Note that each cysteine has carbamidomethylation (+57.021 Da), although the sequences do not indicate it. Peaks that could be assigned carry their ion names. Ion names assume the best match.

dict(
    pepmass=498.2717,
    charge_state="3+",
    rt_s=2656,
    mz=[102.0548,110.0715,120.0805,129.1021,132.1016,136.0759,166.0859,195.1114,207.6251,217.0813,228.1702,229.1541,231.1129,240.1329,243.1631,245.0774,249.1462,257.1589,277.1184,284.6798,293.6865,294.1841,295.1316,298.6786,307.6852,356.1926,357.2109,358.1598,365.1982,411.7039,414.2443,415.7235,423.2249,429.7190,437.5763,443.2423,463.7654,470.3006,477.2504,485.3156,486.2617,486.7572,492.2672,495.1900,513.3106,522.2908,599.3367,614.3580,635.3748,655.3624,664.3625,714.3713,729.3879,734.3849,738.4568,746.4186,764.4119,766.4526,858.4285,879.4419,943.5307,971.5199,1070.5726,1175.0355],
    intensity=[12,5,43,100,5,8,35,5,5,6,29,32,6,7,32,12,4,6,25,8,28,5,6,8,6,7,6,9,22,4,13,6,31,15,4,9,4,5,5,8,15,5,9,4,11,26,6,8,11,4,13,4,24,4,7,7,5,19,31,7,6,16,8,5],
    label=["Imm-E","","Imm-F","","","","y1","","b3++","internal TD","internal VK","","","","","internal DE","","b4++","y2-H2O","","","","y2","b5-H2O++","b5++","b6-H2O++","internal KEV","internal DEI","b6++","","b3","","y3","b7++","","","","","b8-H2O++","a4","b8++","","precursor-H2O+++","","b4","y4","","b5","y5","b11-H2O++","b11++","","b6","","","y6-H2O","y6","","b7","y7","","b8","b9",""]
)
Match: RKEVTDEIVKEF [0.99]
Mods: none
Theoretical neutral mass: 1491.7933 Da
Precursor mass error: -0.0 ppm
From protein: Tryptophan--tRNA ligase, cytoplasmic (WARS1, P23381)
Position in protein: 449-460

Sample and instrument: The sample material stems from Homo sapiens. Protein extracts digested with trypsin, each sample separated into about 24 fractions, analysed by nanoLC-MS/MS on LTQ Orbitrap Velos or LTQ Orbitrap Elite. Spectra were acquired by HCD fragmentation.